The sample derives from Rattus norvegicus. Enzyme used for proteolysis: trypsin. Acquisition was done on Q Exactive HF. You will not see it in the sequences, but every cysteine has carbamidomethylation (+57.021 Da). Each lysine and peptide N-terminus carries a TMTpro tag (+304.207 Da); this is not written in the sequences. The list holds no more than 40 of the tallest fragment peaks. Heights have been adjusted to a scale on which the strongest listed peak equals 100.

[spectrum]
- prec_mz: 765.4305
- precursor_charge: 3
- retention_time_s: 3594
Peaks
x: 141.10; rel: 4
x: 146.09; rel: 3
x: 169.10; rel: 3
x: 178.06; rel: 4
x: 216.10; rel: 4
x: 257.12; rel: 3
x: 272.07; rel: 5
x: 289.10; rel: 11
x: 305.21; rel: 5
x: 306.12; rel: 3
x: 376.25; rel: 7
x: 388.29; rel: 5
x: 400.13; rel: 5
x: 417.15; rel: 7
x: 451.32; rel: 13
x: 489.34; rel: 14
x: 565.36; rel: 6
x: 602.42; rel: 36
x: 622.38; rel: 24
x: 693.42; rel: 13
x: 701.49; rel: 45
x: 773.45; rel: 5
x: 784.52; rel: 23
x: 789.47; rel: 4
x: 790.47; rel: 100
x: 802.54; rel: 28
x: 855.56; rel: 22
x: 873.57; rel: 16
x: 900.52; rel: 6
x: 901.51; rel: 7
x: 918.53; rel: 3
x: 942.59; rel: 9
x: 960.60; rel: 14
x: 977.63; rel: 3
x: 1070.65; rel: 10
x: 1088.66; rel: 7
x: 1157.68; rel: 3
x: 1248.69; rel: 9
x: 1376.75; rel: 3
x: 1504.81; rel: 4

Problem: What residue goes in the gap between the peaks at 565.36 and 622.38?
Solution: The two peaks differ by 57.02; this matches glycine (G), residue mass 57.02.

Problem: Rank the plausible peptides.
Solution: ALLVTASQCQQPAGNK
Confidence: 99%

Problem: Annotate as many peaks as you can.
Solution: PA-CO internal 141.10, PA internal 169.10, SQ internal 216.10, QQ internal 257.12, QC internal 289.10, tag ion 305.21, b1 376.25, QCQ internal 417.15, y1 451.32, b2 489.34, y2 565.36, b3 602.42, y3 622.38, y4 693.42, b4 701.49, y5-NH3 773.45, b5-H2O 784.52, y5 790.47, b5 802.54, b6-H2O 855.56, b6 873.57, y6-NH3 901.51, y6 918.53, b7-H2O 942.59, b7 960.60, b8-H2O 1070.65, b8 1088.66, b9 1248.69, b10 1376.75, b11 1504.81

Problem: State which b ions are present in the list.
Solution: b1, b2, b3, b4, b5, b6, b7, b8, b9, b10 and b11.